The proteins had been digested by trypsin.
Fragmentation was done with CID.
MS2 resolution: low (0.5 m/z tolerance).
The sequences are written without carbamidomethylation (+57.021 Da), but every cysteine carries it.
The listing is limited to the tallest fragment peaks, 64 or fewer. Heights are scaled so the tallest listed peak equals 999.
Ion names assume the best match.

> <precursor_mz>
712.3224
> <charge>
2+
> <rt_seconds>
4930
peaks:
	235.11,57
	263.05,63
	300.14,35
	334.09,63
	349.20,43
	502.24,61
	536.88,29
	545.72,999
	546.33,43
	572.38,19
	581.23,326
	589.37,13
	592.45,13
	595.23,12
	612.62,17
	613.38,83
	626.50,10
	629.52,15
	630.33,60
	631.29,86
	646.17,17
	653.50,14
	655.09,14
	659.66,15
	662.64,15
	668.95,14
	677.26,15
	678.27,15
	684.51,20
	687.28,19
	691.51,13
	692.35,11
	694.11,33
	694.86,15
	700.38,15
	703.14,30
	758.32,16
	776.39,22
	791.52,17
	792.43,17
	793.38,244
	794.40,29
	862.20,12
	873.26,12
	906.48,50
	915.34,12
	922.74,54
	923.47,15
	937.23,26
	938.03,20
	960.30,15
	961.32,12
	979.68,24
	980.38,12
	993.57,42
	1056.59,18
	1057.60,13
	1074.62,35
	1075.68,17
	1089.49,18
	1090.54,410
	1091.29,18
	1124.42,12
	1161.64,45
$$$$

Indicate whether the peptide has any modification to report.
Yes. What should be reported: a heavy SILAC label on R12.

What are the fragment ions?
300.14: y2 +DR(+10.01)
502.24: y4 +SD
630.33: y5 +Q
793.38: y6 +Y
906.48: y7 +I
993.57: y8 +S
1090.54: y9 +P
545.72: y9^2+
1161.64: y10 +A
581.23: y10^2+
263.05: b2 +DF
334.09: b3 +A
631.29: b6 +PSI
794.40: b7 +Y
536.88: y9-H2O^2+
613.38: b6-H2O
235.11: a2

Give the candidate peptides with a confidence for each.
DFAPSIYQSDDR(+10.01) [0.99]

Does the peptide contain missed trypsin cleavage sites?
The peptide contains none.

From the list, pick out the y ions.
y2, y4, y5, y6, y7, y8, y9 and y10.